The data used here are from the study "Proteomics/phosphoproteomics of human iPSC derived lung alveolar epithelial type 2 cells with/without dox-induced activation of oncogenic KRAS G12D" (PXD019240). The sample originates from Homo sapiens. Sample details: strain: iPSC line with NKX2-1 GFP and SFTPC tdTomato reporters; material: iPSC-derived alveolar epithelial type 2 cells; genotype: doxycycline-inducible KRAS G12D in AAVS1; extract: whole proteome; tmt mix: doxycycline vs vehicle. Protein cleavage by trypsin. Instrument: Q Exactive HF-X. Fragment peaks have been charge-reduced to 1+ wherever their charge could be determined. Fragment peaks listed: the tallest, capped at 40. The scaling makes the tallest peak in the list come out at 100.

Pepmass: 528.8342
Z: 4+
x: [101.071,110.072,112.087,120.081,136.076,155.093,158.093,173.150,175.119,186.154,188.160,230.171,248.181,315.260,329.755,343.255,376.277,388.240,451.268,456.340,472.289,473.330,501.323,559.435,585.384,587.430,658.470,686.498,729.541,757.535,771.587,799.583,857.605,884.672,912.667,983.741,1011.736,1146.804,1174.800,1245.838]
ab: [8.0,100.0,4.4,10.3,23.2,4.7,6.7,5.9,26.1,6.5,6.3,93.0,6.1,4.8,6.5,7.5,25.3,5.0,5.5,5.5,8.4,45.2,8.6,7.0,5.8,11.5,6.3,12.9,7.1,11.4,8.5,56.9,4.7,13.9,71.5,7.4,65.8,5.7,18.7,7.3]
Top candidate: [TMT6plex]-K[TMT6plex]VLIVYAHQEPK[TMT6plex]
Assignment confidence: confident, 99%
Calculated mass: 2111.3075 Da | Matched intensity: 78% | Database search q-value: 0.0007 | From protein: Ribosyldihydronicotinamide dehydrogenase [quinone] (NQO2, P16083) | Protein positions: 5-16 | Protein's organism: Homo sapiens | Neutral mass: 2111.308 Da
Explained peaks:
| m/z | ion |
|---|---|
| 110.072 | imm(H) |
| 230.171 | tag ion |
| 912.667 | b4+ |
| 1011.736 | b5+ |
| 799.583 | b3+ |
| 473.330 | y2+ |
| 376.277 | y1+ |
| 136.076 | imm(Y) |
| 1174.800 | b6+ |
| 884.672 | a4+ |
| 686.498 | b2+ |
| 587.430 | b1+ |
| 771.587 | a3+ |
| 101.071 | imm(Q) |
| 983.741 | a5+ |
| 1245.838 | b7+ |
| 559.435 | a1+ |
| 1146.804 | a6+ |